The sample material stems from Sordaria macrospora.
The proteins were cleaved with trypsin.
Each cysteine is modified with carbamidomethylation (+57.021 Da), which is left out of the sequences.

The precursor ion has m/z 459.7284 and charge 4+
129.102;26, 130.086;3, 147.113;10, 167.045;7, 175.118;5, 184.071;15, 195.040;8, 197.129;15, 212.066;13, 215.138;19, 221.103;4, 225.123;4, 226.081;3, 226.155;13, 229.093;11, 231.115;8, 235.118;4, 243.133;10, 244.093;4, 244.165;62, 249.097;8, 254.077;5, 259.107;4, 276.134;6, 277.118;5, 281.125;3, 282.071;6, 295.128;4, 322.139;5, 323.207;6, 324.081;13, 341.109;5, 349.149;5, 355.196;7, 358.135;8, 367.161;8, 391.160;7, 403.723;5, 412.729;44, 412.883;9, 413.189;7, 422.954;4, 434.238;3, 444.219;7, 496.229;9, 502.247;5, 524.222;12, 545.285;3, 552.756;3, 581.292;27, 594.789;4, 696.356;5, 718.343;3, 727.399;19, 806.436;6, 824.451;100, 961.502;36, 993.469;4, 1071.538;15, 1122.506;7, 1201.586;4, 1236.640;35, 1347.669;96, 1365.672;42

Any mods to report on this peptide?
No.

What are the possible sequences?
NNELEFQHPPKEEPK - 0.99

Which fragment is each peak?
147.11: y1 +K
244.17: y2 +P
502.25: y4 +EE
727.40: y6 +PK
824.45: y7 +P
412.73: y7^2+
961.50: y8 +H
545.29: y9^2+ +Q
1236.64: y10 +F
412.88: y10^3+
1365.67: y11 +E
229.09: b2 +NN
358.14: b3 +E
129.10: y1-18
130.09: y1-17
226.16: y2-18
355.20: y3-18
806.44: y7-18
403.72: y7-18^2+
1347.67: y11-18
212.07: b2-17
341.11: b3-17
215.14: EL-28 internal
225.12: EL-18 internal
226.08: NE-18 internal
235.12: HP internal
243.13: EL internal
244.09: NE internal
259.11: EF-18 internal
276.13: FQ internal
277.12: EF internal
323.21: PPK internal
581.29: PPKEE internal

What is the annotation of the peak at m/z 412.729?
That's y7^2+ at m/z 412.729, in other words the last 7 residues (PPKEEPK), charge 2+.

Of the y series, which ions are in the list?
y1, y2, y4, y6, y7, y8, y9, y10 and y11.